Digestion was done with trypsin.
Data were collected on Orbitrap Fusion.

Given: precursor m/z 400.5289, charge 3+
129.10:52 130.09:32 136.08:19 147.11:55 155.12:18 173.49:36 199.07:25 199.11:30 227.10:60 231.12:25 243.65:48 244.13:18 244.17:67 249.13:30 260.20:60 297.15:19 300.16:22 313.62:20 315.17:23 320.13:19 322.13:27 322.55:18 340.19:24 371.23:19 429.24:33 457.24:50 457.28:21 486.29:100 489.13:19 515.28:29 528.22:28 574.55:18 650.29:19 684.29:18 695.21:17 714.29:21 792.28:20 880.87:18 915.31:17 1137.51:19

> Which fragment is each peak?
147.11  y1 +K
260.20  y2 +L
486.29  y4 +PE
243.65  y4++
528.22  b4
322.13  b5++ +D
714.29  b6 +A
129.10  y1-H2O
130.09  y1-NH3
371.23  y3-H2O
249.13  b2-NH3
313.62  b5-NH3++
650.29  b6-CH4SO
340.19  internal-PEL

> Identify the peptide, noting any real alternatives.
KHM[+15.9949]DDAPELK (secure, 99%)

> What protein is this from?
Glycerol-3-phosphate acyltransferase, chloroplastic (CHLRE_02g143000v5, A0A2K3E3Z9), residues 235 to 244.

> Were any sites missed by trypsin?
Yes, 1; the enzyme did not cut after K1.